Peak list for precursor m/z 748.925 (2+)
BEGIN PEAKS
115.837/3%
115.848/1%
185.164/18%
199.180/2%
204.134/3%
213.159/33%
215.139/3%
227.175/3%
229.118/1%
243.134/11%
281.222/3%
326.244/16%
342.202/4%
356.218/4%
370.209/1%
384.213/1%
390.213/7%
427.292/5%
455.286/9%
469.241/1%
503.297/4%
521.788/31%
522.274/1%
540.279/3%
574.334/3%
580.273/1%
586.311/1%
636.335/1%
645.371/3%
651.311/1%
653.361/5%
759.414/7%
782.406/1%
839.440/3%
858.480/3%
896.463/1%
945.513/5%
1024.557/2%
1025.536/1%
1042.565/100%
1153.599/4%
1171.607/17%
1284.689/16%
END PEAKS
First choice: VLLEPSVNAAIWGK [very strong]
Mods: none
Elemental formula: C70H113N17O19
Theoretical neutral mass: 1495.8399 Da
Intensity explained: 92%
Bonds covered: 11 of 13
Observed mass: 1495.835 Da
Order not shown by the fragments: V1-L2, G13-K14
Peaks accounted for:
a2	185.164
int(LL-CO)	199.180
y2	204.134
b2	213.159
int(LE-CO)	215.139
int(LL)	227.175
int(LE)	243.134
b3	326.244
int(LLE)	356.218
int(NAAI)	370.209
y3	390.213
a4	427.292
b4	455.286
int(PSVNA)	469.241
y4	503.297
y10++	521.788
int(PSVNAA)	540.279
y5	574.334
y11++	586.311
y6	645.371
y7	759.414
y8	858.480
y9	945.513
y10-H2O	1024.557
y10-NH3	1025.536
y10	1042.565
y11-H2O	1153.599
y11	1171.607
y12	1284.689

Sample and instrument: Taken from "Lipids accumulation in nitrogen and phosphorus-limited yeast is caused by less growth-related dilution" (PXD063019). Organisms in this study: Yarrowia lipolytica and Rhodotorula toruloides. Experimental condition: strain: IFO0880; material: cells; method: label-free data-dependent acquisition, Orbitrap Fusion Lumos. Protein cleavage by trypsin. Fragmentation: HCD.